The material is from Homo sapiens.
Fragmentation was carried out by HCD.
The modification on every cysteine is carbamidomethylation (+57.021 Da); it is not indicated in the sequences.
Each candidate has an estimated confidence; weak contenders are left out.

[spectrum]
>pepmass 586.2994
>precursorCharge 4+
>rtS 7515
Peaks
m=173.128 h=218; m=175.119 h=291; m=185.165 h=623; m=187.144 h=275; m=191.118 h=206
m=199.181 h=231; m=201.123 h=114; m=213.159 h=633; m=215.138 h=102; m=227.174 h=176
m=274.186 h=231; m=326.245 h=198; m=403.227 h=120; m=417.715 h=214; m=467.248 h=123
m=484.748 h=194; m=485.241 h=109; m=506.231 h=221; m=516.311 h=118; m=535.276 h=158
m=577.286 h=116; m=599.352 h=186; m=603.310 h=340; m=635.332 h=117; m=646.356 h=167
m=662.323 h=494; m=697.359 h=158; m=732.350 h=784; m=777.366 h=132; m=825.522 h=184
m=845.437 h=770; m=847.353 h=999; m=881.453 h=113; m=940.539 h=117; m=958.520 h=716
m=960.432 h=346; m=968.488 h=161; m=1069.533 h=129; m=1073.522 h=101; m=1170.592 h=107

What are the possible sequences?
RDFSPEDIIVTTSNNHIEVR (prob. 99%)

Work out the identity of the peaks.
y1 (175.119), y2 (274.186), internal-IIV (326.245), y3 (403.227), y8(2+) (484.748), b4 (506.231), y4 (516.311), y9(2+) (535.276), y10-NH3(2+) (577.286), y11(2+) (635.332), b7 (847.353), y7 (881.453), b8 (960.432), y8 (968.488), y9 (1069.533), b9 (1073.522), y10 (1170.592)